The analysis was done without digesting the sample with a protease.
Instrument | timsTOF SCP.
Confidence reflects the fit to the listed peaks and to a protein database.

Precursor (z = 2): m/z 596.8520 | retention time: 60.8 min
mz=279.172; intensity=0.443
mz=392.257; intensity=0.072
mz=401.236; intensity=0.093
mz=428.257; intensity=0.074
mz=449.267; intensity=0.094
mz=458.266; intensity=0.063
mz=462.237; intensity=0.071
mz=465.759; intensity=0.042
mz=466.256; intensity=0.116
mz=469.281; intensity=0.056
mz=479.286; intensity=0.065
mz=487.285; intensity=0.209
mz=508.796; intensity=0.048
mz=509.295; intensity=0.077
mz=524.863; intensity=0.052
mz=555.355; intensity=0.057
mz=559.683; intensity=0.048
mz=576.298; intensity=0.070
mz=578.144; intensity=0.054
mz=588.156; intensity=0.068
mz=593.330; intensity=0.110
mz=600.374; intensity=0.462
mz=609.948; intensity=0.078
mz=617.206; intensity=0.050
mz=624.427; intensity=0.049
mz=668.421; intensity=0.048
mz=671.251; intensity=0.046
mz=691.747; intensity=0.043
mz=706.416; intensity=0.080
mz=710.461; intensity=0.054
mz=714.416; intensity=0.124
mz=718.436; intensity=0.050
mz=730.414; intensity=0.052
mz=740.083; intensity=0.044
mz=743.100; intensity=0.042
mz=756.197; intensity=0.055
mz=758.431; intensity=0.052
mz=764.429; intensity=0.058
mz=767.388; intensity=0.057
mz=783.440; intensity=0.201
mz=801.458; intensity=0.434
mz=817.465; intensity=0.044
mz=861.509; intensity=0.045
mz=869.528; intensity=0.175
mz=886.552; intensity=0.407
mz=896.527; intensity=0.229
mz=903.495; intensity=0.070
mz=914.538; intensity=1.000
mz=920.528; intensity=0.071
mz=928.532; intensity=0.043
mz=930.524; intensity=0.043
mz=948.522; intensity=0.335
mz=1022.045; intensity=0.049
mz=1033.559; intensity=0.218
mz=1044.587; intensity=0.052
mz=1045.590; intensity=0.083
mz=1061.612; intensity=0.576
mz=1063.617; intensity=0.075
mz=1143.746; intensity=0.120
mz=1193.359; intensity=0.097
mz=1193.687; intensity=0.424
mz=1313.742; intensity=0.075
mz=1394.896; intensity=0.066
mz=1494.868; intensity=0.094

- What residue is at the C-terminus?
  Leucine or isoleucine, L/I.

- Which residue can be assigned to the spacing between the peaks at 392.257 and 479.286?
  Difference 87.029, in line with serine (S) (residue mass 87.032).

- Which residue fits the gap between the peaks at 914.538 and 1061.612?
  Observed 147.074, residue mass 147.068, matched to phenylalanine (F).

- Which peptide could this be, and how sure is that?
  GKSTLINSLFL, high

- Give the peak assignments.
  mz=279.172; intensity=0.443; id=y2
mz=392.257; intensity=0.072; id=y3
mz=401.236; intensity=0.093; id=b8²⁺
mz=428.257; intensity=0.074; id=internal LINS
mz=449.267; intensity=0.094; id=b9-NH3²⁺
mz=458.266; intensity=0.063; id=n/a
mz=462.237; intensity=0.071; id=internal NSLF
mz=465.759; intensity=0.042; id=n/a
mz=466.256; intensity=0.116; id=n/a
mz=469.281; intensity=0.056; id=b5-H2O
mz=479.286; intensity=0.065; id=y4
mz=487.285; intensity=0.209; id=b5
mz=508.796; intensity=0.048; id=n/a
mz=509.295; intensity=0.077; id=n/a
mz=524.863; intensity=0.052; id=n/a
mz=555.355; intensity=0.057; id=n/a
mz=559.683; intensity=0.048; id=n/a
mz=576.298; intensity=0.070; id=y5-NH3
mz=578.144; intensity=0.054; id=n/a
mz=588.156; intensity=0.068; id=n/a
mz=593.330; intensity=0.110; id=y5
mz=600.374; intensity=0.462; id=b6
mz=609.948; intensity=0.078; id=n/a
mz=617.206; intensity=0.050; id=n/a
mz=624.427; intensity=0.049; id=n/a
mz=668.421; intensity=0.048; id=n/a
mz=671.251; intensity=0.046; id=n/a
mz=691.747; intensity=0.043; id=n/a
mz=706.416; intensity=0.080; id=y6
mz=710.461; intensity=0.054; id=n/a
mz=714.416; intensity=0.124; id=b7
mz=718.436; intensity=0.050; id=n/a
mz=730.414; intensity=0.052; id=n/a
mz=740.083; intensity=0.044; id=n/a
mz=743.100; intensity=0.042; id=n/a
mz=756.197; intensity=0.055; id=n/a
mz=758.431; intensity=0.052; id=n/a
mz=764.429; intensity=0.058; id=n/a
mz=767.388; intensity=0.057; id=n/a
mz=783.440; intensity=0.201; id=b8-H2O
mz=801.458; intensity=0.434; id=b8
mz=817.465; intensity=0.044; id=n/a
mz=861.509; intensity=0.045; id=n/a
mz=869.528; intensity=0.175; id=n/a
mz=886.552; intensity=0.407; id=n/a
mz=896.527; intensity=0.229; id=b9-H2O
mz=903.495; intensity=0.070; id=n/a
mz=914.538; intensity=1.000; id=b9
mz=920.528; intensity=0.071; id=y8
mz=928.532; intensity=0.043; id=n/a
mz=930.524; intensity=0.043; id=n/a
mz=948.522; intensity=0.335; id=n/a
mz=1022.045; intensity=0.049; id=n/a
mz=1033.559; intensity=0.218; id=n/a
mz=1044.587; intensity=0.052; id=b10-NH3
mz=1045.590; intensity=0.083; id=n/a
mz=1061.612; intensity=0.576; id=b10
mz=1063.617; intensity=0.075; id=n/a
mz=1143.746; intensity=0.120; id=n/a
mz=1193.359; intensity=0.097; id=n/a
mz=1193.687; intensity=0.424; id=n/a
mz=1313.742; intensity=0.075; id=n/a
mz=1394.896; intensity=0.066; id=n/a
mz=1494.868; intensity=0.094; id=n/a

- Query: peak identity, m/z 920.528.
  That peak, m/z 920.528, is y8: the last 8 residues (TLINSLFL), charge 1+.

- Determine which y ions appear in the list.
  y2, y3, y4, y5, y6 and y8.

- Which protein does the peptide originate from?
  Septin-2 (SEPTIN2, Q15019), residues 49 to 59; the same sequence is also encoded elsewhere (other genes: 2).